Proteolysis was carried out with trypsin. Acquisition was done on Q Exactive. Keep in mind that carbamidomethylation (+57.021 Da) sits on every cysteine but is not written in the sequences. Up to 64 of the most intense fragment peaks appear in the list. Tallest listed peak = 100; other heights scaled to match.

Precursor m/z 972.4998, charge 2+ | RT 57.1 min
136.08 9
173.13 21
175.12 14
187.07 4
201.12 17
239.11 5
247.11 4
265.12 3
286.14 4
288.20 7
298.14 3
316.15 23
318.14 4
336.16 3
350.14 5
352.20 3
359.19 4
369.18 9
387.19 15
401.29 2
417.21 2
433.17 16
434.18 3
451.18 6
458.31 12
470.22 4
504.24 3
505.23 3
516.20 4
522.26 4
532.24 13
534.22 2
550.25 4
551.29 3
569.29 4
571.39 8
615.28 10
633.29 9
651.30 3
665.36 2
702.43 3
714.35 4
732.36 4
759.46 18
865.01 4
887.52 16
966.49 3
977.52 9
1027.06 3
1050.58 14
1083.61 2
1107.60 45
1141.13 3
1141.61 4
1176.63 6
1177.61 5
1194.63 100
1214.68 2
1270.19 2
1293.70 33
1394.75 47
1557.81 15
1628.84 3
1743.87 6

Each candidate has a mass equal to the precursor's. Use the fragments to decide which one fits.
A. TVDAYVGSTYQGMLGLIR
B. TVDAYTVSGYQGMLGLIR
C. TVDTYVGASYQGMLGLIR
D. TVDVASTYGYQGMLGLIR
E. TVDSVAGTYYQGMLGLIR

B = TVDAYTVSGYQGMLGLIR.

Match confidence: 99%
Peak identities:
136.08,Imm-Y
173.13,a2
175.12,y1
187.07,int(DA)
201.12,b2
247.11,int(YT-H2O)
265.12,int(YT)
286.14,int(VDA)
288.20,y2
298.14,b3-H2O
316.15,b3
318.14,int(AYT-H2O)
336.16,int(AYT)
350.14,int(DAY)
359.19,a4
369.18,b4-H2O
387.19,b4
401.29,y3
451.18,int(DAYT)
458.31,y4
522.26,a5
532.24,b5-H2O
550.25,b5
571.39,y5
633.29,b6-H2O
651.30,b6
702.43,y6
732.36,b7-H2O
759.46,y7
887.52,y8
1050.58,y9
1107.60,y10
1176.63,y11-H2O
1177.61,y11-NH3
1194.63,y11
1293.70,y12
1394.75,y13
1557.81,y14
1628.84,y15
1743.87,y16